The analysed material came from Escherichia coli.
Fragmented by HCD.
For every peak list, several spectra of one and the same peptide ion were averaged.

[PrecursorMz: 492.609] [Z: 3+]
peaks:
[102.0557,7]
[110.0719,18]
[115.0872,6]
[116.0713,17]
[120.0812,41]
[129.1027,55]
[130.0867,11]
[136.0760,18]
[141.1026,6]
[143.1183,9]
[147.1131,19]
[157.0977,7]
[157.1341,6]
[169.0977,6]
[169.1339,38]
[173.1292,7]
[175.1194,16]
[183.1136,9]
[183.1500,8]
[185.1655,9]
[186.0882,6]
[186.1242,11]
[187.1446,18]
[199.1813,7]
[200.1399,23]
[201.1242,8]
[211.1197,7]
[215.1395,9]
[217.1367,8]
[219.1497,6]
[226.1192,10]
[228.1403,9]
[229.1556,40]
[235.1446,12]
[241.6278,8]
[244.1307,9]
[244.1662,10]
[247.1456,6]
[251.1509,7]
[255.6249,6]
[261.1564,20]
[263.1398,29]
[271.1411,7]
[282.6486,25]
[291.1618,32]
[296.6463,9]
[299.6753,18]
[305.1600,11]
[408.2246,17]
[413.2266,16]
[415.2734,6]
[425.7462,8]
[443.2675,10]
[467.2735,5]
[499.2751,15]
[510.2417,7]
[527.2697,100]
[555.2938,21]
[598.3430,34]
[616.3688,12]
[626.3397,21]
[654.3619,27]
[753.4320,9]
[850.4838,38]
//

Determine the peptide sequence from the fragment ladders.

Since the precursor at m/z 492.609 has charge 3+, its neutral mass is 1474.805 Da.

The y series goes from the C-terminus, and its starting value is water plus a proton (19.018):
y1 147.1131: +128.0953 = K
y2 261.1564: +114.0433 = N
y3 408.2246: +147.0682 = F
y4 555.2938: +147.0692 = F
y5 654.3619: +99.0681 = V
y6 753.4320: +99.0701 = V
y7 850.4838: +97.0518 = P
Delta (MH+ - last y): 625.33 = an open gap

Series: b; read from: N-terminus; start: a proton (1.007):
b(n) 413.2266: +412.2193 = an open gap
b(n) 527.2697: +114.0431 = N
b(n) 626.3397: +99.0700 = V

Combined: [412.2193 Da]NVPVVFFNK. These steps give only the mass of each gap.

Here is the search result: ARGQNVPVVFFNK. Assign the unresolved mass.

412.2193 = ARGQ (calculated 412.218)
Peptide mass: 1474.804 Da (calculated).

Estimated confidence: 0.99
Interpreted peaks: 120.08 immonium F, 129.10 y1-H2O, 130.09 y1-NH3, 147.11 y1, 211.12 b2-NH3, 244.13 y2-NH3, 255.62 b5-NH3++, 261.16 y2, 305.16 b6-NH3++, 408.22 y3, 413.23 b4, 425.75 y7++, 443.27 int. PVVF, 499.28 a5, 510.24 b5-NH3, 527.27 b5, 555.29 y4, 598.34 a6, 626.34 b6, 654.36 y5, 753.43 y6, 850.48 y7